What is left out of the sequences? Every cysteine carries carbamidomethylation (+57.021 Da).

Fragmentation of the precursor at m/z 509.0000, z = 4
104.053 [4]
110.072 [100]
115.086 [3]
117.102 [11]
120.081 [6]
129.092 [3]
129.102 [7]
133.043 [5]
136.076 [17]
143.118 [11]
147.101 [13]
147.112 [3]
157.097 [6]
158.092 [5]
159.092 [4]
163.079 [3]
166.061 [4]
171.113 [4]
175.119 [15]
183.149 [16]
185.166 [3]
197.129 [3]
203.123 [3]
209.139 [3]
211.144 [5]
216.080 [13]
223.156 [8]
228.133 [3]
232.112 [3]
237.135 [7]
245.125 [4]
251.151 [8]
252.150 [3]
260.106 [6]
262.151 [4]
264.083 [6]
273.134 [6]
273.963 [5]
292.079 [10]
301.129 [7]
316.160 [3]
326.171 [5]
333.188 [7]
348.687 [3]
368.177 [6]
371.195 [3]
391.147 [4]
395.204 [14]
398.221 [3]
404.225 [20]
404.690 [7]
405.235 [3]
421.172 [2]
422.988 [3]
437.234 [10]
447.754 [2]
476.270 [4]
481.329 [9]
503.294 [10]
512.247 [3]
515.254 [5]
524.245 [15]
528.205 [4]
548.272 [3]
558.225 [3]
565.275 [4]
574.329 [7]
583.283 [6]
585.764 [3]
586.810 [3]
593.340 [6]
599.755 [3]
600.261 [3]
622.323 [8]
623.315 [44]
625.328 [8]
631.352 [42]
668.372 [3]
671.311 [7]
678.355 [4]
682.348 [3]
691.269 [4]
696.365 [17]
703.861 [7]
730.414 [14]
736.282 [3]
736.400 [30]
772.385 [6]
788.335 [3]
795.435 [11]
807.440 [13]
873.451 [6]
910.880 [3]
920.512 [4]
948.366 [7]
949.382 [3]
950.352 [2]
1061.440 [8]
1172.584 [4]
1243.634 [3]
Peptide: VCMVHYAGELHIVEYGR 0.99
Mods: only the fixed ones | Chemical formula: C90H137N25O25S2 | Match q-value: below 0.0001 | Source protein: Intraflagellar transport protein 172 (IFT172, Q5DM57) | Taxon: Chlamydomonas reinhardtii
Fragment assignments: 175.119 [y1] | 395.204 [y3] | 524.245 [y4] | 623.315 [y5] | 736.400 [y6] | 873.451 [y7] | 437.234 [y7^2] | 586.810 [y10^2] | 1243.634 [y11] | 622.323 [y11^2] | 703.861 [y12^2] | 772.385 [y13^2] | 515.254 [y13^3] | 260.106 [b2] | 391.147 [b3] | 158.092 [y1-NH3] | 232.112 [a2] | 368.177 [internal MVH] | 371.195 [internal AGEL] | 421.172 [internal YAGE] | 528.205 [internal CMVH] | 104.053 [immonium M] | 110.072 [immonium H] | 133.043 [immonium C(cam)] | 136.076 [immonium Y]

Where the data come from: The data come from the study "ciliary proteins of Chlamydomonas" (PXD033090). The sample is from Chlamydomonas reinhardtii. Conditions of this sample: strain: 21gr (CC-1690, mt+); genotype: wild type; material: cilia. Peptides were generated by digestion with trypsin. Tandem mass spectra were obtained on Q Exactive HF by means of HCD fragmentation.